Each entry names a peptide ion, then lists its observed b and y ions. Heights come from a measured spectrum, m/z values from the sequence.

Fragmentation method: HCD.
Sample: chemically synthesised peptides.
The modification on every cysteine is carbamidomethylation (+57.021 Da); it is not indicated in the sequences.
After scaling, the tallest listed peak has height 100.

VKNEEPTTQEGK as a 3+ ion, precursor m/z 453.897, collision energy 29
147.113 (32) y1
204.134 (47) y2
228.171 (27) b2
300.653 (16) b5^2
333.177 (30) y3
349.179 (7) b6^2
380.695 (97) y7^2
445.217 (7) y8^2
461.235 (29) y4
471.256 (17) b4
562.283 (100) y5
600.299 (55) b5
630.807 (26) y11^2
663.331 (56) y6
760.384 (72) y7

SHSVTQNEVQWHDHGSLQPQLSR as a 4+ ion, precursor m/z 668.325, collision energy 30
175.119 (2) y1
225.098 (36) b2
300.677 (26) y5^2
312.130 (9) b3
375.235 (6) y3
377.678 (3) b7^2
411.199 (5) b4
442.199 (6) b8^2
503.294 (5) y4
512.246 (6) b5
581.593 (3) b15^3
600.346 (100) y5
610.603 (8) b16^3
619.318 (2) y11^2
640.305 (8) b6
648.298 (3) b17^3
687.847 (7) y12^2
690.984 (6) b18^3
728.405 (10) y6
754.033 (3) y19^3
754.348 (11) b7
780.887 (13) y13^2
844.916 (10) y14^2
883.390 (13) b8
894.450 (16) y15^2
915.401 (3) b16^2
958.972 (2) y16^2
971.943 (3) b17^2
985.543 (6) y9
1015.993 (3) y17^2
1035.972 (6) b18^2

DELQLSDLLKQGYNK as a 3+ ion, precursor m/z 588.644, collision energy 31
147.113 (12) y1
245.077 (100) b2
261.156 (12) y2
358.161 (12) b3
369.201 (4) y6^2
424.219 (3) y3
425.743 (3) y7^2
481.241 (13) y4
482.285 (10) y8^2
486.219 (3) b4
539.798 (10) y9^2
583.314 (49) y10^2
609.299 (14) y5
639.856 (81) y11^2
703.886 (40) y12^2
737.394 (27) y6
760.428 (51) y13^2
850.478 (19) y7
963.562 (8) y8
1078.589 (8) y9
1165.621 (21) y10
1278.705 (12) y11

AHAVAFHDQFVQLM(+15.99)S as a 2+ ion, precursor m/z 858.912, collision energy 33
209.103 (100) b2
253.085 (67) y2
280.140 (58) b3
366.169 (30) y3
379.209 (26) b4
425.204 (6) b8^2
450.246 (25) b5
489.233 (58) b9^2
494.228 (7) y4
562.767 (81) b10^2
597.314 (25) b6
612.301 (49) b11^2
676.331 (52) b12^2
732.873 (7) b13^2
734.373 (15) b7
849.400 (23) b8
868.423 (3) y7
977.459 (30) b9
1120.509 (3) y9
1124.527 (44) b10
1223.596 (44) b11
1351.654 (23) b12
1464.738 (5) b13

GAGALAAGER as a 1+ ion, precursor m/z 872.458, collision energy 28
175.119 (100) y1
257.124 (18) b4
361.183 (10) y3
370.208 (18) b5
432.220 (14) y4
441.246 (38) b6
503.257 (12) y5
512.283 (28) b7
569.304 (10) b8
698.347 (14) b9
744.400 (9) y8

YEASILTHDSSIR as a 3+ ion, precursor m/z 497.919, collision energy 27
175.119 (2) y1
293.113 (26) b2
357.680 (6) y6^2
364.150 (2) b3
408.204 (9) y7^2
462.267 (5) y4
464.746 (14) y8^2
521.288 (9) y9^2
564.804 (21) y10^2
577.294 (8) y5
600.323 (100) y11^2
664.844 (28) y12^2
714.353 (12) y6
815.401 (17) y7
928.485 (7) y8

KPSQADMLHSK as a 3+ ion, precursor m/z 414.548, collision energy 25
147.113 (7) y1
157.097 (5) b3^2
186.106 (6) y3^2
221.126 (5) b4^2
226.155 (13) b2
234.145 (21) y2
242.648 (10) y4^2
256.645 (1) b5^2
308.168 (32) y5^2
313.187 (3) b3
314.158 (7) b6^2
365.681 (9) y6^2
371.204 (43) y3
401.200 (4) y7^2
441.246 (21) b4
465.229 (3) y8^2
484.288 (41) y4
504.750 (5) b9^2
508.745 (9) y9^2
512.283 (12) b5
548.266 (18) b10^2
557.271 (100) y10^2
615.328 (37) y5
627.310 (46) b6
730.355 (27) y6
758.350 (20) b7
801.392 (17) y7
871.434 (10) b8
929.451 (4) y8
1016.483 (10) y9

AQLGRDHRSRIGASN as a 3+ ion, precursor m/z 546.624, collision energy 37
133.061 (4) y1
200.103 (6) b2
220.093 (2) y2
430.738 (1) y8^2
499.268 (100) y9^2
511.268 (1) b9^2
526.310 (3) b5
641.337 (73) b6
704.369 (4) y7

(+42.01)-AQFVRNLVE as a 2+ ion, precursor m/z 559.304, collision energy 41
148.060 (66) y1
242.114 (50) b2
247.129 (17) y2
389.182 (22) b3
630.357 (22) y5
644.352 (30) b5
729.425 (36) y6
758.394 (100) b6
871.478 (44) b7
876.494 (31) y7
970.547 (8) b8

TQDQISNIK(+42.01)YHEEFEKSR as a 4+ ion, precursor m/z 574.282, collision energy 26
175.119 (1) y1
230.114 (46) b2
262.151 (2) y2
333.682 (3) y5^2
345.140 (10) b3
390.246 (3) y3
408.860 (2) y9^3
465.561 (2) y10^3
473.199 (16) b4
503.256 (9) y11^3
531.254 (11) y8^2
541.271 (6) y12^3
570.281 (79) y13^3
586.283 (11) b5
607.976 (17) y14^3
612.786 (39) y9^2
650.662 (8) y15^3
689.004 (42) y16^3
697.839 (73) y10^2
754.381 (30) y11^2
787.358 (3) b7
811.402 (38) y12^2
854.918 (100) y13^2
900.442 (3) b8
911.460 (46) y14^2
924.442 (5) y7
1061.501 (3) y8

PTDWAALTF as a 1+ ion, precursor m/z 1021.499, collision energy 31
199.108 (8) b2
267.134 (4) y2
314.135 (100) b3
500.214 (37) b4
571.251 (54) b5
642.288 (69) b6
755.372 (15) b7
856.420 (5) b8

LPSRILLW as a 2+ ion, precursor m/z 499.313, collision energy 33
205.097 (62) y1
211.144 (4) b2
284.184 (14) b5^2
318.181 (19) y2
340.726 (17) b6^2
442.771 (38) y7^2
454.277 (12) b4
567.361 (34) b5
680.445 (100) b6
700.450 (3) y5
787.482 (42) y6
793.529 (58) b7
884.535 (81) y7

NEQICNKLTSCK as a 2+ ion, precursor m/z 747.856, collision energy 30
147.113 (19) y1
244.093 (33) b2
307.143 (25) y2
372.151 (78) b3
394.175 (39) y3
485.235 (22) b4
495.223 (44) y4
562.284 (11) y9^2
608.307 (28) y5
626.313 (50) y10^2
690.834 (31) y11^2
736.402 (11) y6
850.445 (22) y7
1000.488 (14) b8
1010.476 (100) y8
1101.536 (11) b9
1123.560 (56) y9
1188.568 (6) b10
1251.618 (28) y10
1348.598 (3) b11